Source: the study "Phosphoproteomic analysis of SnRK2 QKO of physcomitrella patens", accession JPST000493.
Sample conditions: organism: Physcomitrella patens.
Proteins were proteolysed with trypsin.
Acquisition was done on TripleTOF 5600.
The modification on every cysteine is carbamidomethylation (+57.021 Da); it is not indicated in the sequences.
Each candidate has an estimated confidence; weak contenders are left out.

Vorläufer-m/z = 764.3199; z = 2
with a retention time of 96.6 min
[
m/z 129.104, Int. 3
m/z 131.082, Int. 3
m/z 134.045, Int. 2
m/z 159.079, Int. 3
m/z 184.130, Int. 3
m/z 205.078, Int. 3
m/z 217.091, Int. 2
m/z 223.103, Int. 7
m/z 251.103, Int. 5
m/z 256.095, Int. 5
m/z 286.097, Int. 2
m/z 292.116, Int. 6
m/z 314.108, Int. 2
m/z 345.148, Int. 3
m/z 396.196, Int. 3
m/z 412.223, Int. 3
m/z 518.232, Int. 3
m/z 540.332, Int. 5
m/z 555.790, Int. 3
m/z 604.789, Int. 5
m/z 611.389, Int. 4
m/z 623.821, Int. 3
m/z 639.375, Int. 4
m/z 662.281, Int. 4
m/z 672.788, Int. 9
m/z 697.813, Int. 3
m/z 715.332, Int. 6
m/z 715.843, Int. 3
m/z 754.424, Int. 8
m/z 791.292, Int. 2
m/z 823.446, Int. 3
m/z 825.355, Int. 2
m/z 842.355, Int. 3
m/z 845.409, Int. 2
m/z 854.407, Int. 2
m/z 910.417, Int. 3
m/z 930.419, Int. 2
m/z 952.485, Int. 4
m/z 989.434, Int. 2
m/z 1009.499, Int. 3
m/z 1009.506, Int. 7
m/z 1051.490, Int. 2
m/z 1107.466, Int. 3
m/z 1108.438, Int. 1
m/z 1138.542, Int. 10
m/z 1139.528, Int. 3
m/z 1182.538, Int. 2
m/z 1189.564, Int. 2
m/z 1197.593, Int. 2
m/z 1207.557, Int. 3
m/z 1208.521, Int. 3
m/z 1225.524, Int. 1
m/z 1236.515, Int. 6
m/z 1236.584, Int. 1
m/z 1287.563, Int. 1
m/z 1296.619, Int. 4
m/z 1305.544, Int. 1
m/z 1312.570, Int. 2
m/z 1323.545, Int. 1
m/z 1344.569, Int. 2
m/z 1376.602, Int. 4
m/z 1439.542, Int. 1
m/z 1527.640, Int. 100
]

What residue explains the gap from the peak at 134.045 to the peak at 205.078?
The spacing of 71.033 matches alanine (A), whose residue mass is 71.037.

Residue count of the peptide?
Its length is 14 residues.

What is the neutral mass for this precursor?
Neutral mass: 1526.625 Da; formula: (m/z − 1.00728) × 2.

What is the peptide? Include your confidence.
VGNLRVDS(ph)EGESAD
Reliability: 99%
Other candidates: none close

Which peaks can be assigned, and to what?
129.104 is a2, 134.045 is y1, 205.078 is y2, 292.116 is y3, 412.223 is b8-H3PO4++, 540.332 is b5, 662.281 is b12++, 697.813 is b13++, 715.332 is precursor-H3PO4++, 754.424 is b7, 823.446 is b8-H3PO4, 952.485 is b9-H3PO4, 1009.506 is b10-H3PO4, 1107.466 is b10, 1138.542 is b11-H3PO4, 1208.521 is a11, 1236.515 is b11, 1296.619 is b13-H3PO4, 1305.544 is b12-H2O, 1323.545 is b12, 1376.602 is b13-H2O